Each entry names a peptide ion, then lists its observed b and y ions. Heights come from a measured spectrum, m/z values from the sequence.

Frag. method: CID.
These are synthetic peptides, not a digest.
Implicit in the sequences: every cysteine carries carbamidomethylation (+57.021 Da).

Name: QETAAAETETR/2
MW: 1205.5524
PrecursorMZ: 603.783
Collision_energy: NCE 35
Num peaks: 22
175.119 2 y1
258.108 10 b2
276.167 13 y2
353.672 1 y6²⁺
359.156 5 b3
389.190 1 y7²⁺
405.209 11 y3
424.709 2 y8²⁺
430.193 4 b4
475.233 11 y9²⁺
501.230 7 b5
506.257 49 y4
539.754 4 y10²⁺
572.267 37 b6
635.299 70 y5
701.310 5 b7
706.337 100 y6
777.374 53 y7
802.358 3 b8
848.411 15 y8
931.400 5 b9
949.458 31 y9

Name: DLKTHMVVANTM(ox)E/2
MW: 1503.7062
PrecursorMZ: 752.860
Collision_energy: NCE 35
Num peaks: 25
295.096 15 y2
357.213 2 b3
396.144 22 y3
458.261 4 b4
498.271 3 b9²⁺
510.186 17 y4
555.292 2 b10²⁺
574.757 2 y10²⁺
581.224 42 y5
595.320 11 b5
605.816 14 b11²⁺
638.805 21 y11²⁺
679.334 48 b12²⁺
680.292 56 y6
695.347 51 y12²⁺
726.360 26 b6
779.360 16 y7
825.429 68 b7
910.401 9 y8
924.497 100 b8
995.534 50 b9
1047.460 6 y9
1109.577 28 b10
1148.507 12 y10
1210.625 14 b11

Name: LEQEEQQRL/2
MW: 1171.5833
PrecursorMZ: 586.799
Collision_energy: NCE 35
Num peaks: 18
243.134 24 b2
288.203 32 y2
337.185 1 y5²⁺
371.193 15 b3
416.262 39 y3
465.736 94 y7²⁺
500.235 15 b4
521.252 100 b8²⁺
530.257 11 y8²⁺
544.320 43 y4
629.278 15 b5
673.363 41 y5
757.336 13 b6
802.405 47 y6
885.395 14 b7
930.464 52 y7
1041.496 2 b8
1059.506 2 y8

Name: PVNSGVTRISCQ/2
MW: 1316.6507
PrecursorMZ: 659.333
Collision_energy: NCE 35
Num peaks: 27
197.128 6 b2
307.107 23 y2
311.171 20 b3
394.139 21 y3
398.203 10 b4
406.225 3 b8²⁺
432.224 1 y7²⁺
455.225 7 b5
462.767 3 b9²⁺
504.251 1 y9²⁺
506.283 3 b10²⁺
507.223 19 y4
554.293 18 b6
561.272 7 y10²⁺
586.298 43 b11²⁺
610.806 5 y11²⁺
663.324 2 y5
764.372 77 y6
811.442 38 b8
863.440 23 y7
920.462 52 y8
924.526 76 b9
1007.494 35 y9
1011.558 48 b10
1121.537 100 y10
1171.589 39 b11
1220.605 5 y11

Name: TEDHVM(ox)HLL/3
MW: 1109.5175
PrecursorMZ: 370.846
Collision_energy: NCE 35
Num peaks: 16
132.102 15 y1
231.098 14 b2
242.095 3 b4²⁺
245.186 6 y2
291.630 2 b5²⁺
314.678 8 y5²⁺
365.147 47 b6²⁺
382.245 1 y3
383.207 4 y6²⁺
433.677 19 b7²⁺
440.721 100 y7²⁺
483.183 2 b4
490.219 25 b8²⁺
505.242 62 y8²⁺
529.280 3 y4
628.349 3 y5